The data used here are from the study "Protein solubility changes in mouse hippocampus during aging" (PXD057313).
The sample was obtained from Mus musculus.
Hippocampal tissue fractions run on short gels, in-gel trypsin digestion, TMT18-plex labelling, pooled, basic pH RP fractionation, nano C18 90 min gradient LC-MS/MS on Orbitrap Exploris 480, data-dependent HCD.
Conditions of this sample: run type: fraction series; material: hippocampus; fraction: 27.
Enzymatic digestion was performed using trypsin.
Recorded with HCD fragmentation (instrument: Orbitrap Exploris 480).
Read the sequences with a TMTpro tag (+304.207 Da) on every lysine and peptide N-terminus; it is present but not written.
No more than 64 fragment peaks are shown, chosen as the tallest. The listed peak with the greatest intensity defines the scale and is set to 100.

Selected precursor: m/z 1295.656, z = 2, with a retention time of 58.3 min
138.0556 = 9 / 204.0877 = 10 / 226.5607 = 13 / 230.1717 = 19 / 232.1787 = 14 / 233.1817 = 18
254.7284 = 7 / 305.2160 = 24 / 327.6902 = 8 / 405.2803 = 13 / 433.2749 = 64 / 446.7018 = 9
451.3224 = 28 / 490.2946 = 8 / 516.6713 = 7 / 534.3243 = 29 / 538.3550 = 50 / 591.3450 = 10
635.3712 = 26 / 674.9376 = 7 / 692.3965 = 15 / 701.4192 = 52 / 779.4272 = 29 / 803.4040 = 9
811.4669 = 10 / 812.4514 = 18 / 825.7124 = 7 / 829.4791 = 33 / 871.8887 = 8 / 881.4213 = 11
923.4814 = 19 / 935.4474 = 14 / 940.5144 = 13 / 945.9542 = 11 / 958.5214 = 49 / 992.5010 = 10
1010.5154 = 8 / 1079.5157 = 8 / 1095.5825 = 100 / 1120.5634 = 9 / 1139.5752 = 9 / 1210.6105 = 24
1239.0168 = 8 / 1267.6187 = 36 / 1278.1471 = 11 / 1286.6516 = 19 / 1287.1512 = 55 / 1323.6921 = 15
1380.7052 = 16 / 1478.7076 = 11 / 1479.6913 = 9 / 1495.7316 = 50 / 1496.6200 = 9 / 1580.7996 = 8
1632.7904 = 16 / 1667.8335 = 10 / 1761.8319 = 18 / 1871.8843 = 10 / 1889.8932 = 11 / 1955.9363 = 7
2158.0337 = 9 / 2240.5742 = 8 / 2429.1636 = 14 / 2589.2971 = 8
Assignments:
  451.3224 y(1)
  538.3550 y(2)
  701.4192 y(3)
  829.4791 y(4)
  958.5214 y(5)
  1095.5825 y(6)
  1210.6105 y(7)
  1323.6921 y(8)
  1580.7996 y(10)
  1667.8335 y(11)
  1955.9363 y(15)
  2158.0337 y(17)
  1079.5157 y(17)²⁺
  433.2749 b(1)
  534.3243 b(2)
  635.3712 b(3)
  692.3965 b(4)
  779.4272 b(5)
  923.4814 b(7)
  1010.5154 b(8)
  1267.6187 b(10)
  1380.7052 b(11)
  1495.7316 b(12)
  1632.7904 b(13)
  1761.8319 b(14)
  881.4213 b(14)²⁺
  1889.8932 b(15)
  811.4669 y(4)-H2O
  812.4514 y(4)-NH3
  940.5144 y(5)-H2O
  992.5010 b(8)-H2O
  1120.5634 b(9)-H2O
  1478.7076 b(12)-NH3
  1871.8843 b(15)-H2O
  405.2803 a(1)
  1286.6516 prec-H2O²⁺
  1287.1512 prec-NH3²⁺
  305.2160 intact tag
Proposed peptide: QTTGSGSSQELDHEQYSK
Reliability: secure
Other contenders: none
Explained intensity: 78%
Bonds covered: 15 of 17
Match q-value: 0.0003
Observed mass: 2589.297 Da